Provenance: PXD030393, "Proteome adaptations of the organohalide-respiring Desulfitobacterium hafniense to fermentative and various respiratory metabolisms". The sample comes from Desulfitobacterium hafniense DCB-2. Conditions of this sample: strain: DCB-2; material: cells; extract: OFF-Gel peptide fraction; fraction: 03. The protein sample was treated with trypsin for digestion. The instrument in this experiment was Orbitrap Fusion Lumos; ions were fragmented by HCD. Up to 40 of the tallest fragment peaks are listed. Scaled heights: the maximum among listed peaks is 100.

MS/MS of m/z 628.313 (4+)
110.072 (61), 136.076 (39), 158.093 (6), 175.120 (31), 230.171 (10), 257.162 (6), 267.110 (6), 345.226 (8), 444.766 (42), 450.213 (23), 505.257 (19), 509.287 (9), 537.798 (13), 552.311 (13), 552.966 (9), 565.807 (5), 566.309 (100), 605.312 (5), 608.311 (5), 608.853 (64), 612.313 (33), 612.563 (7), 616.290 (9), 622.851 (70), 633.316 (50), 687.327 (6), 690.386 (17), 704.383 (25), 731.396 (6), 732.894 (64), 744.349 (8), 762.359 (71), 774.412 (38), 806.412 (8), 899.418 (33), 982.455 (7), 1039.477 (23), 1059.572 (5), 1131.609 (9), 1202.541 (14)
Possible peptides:
#1 [+229.1629]-GK[+229.1629]EDEGGIYGM[+15.9949]HEQC[+57.0215]AVR (0.99)
PTMs: a TMT 6/10/11-plex tag on the N-terminus, a TMT 6/10/11-plex tag on K2, oxidation on M11 and carbamidomethylation on C15; Elemental formula: C99[13C]8H170N28[15N]2O35S2; Calculated monoisotopic mass: 2509.2095 Da; Bonds covered: 13 of 17; Neutral mass: 2509.223 Da
Fragment matches:
110.072,imm. H
136.076,imm. Y
158.093,y1-NH3
175.120,y1
230.171,tag ion
257.162,y2-NH3
267.110,internal-HE
345.226,y3
444.766,b4^2
450.213,y7^2
505.257,y4
509.287,b5^2
537.798,b6^2
566.309,b7^2
612.313,precursor-CH4SO^4
612.563,precursor-CH4SO^4 iso1
616.290,y5-NH3
622.851,b8^2
633.316,y5
704.383,b9^2
732.894,b10^2
744.349,y6-H2O
762.359,y6
806.412,b11^2
899.418,y7
982.455,y8-CH4SO
1039.477,y9-CH4SO
1131.609,b7
1202.541,y10-CH4SO